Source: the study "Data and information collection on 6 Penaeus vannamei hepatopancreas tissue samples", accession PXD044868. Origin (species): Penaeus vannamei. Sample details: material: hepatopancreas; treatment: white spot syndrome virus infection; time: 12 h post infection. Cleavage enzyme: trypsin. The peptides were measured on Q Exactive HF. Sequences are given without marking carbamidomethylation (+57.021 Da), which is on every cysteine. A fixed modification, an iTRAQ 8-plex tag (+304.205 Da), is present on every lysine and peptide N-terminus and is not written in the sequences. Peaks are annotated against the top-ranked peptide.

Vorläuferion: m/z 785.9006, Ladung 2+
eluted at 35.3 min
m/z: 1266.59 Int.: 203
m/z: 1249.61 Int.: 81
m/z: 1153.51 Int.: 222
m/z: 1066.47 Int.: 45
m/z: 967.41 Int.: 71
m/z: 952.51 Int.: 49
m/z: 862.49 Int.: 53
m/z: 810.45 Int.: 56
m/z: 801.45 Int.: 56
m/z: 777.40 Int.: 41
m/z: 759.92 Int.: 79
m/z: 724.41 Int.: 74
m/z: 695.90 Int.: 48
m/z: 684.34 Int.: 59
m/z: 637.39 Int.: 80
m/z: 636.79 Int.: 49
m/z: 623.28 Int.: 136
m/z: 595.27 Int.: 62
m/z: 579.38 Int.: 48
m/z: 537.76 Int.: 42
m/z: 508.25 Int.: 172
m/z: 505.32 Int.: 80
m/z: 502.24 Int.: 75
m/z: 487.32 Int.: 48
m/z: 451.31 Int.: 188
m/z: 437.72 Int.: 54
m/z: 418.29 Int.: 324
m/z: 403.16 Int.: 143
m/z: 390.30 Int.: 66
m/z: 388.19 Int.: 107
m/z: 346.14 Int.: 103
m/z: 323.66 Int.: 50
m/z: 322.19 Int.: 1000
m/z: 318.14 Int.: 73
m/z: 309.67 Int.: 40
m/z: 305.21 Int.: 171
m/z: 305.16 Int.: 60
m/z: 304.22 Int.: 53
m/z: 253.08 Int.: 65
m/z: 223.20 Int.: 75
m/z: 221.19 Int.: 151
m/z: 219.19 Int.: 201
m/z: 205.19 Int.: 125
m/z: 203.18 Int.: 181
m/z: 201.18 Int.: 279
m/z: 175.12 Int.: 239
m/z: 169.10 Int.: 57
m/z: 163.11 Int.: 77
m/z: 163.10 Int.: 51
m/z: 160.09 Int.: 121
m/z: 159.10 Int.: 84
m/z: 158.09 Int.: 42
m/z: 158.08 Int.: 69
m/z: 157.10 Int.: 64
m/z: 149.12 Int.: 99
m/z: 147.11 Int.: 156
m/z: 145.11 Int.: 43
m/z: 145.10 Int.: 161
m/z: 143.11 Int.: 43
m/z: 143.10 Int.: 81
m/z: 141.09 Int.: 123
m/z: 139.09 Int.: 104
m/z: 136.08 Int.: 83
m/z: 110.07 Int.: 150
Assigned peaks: 175.12 -> y1 +R, 322.19 -> y2 +F, 508.25 -> y4 +AD, 623.28 -> y5 +D, 967.41 -> y8 +TQD, 1066.47 -> y9 +V, 1153.51 -> y10 +S, 418.29 -> b1 +I, 505.32 -> b2 +S, 1249.61 -> b9, 158.09 -> y1-NH3, 305.16 -> y2-NH3, 487.32 -> b2-H2O, 390.30 -> a1, 777.40 -> parent-NH3(2+)
Interpretation: ISVTQDDADFR
Reliability: confident
Other possibilities: none close
Modified residues: only the fixed ones; Chemical formula: C60[13C]7H107N18[15N]O24; Error: -4.8 ppm; Share of listed intensity explained: 36%; Bond coverage: 7 of 10; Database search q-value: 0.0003; Protein match: Nose resistant-to-fluoxetine protein N-terminal domain-containing protein (C7M84_000436, A0A3R7PY94); Residues: 118-128; Order not fixed by the main ion series: T4-D6, A8-D9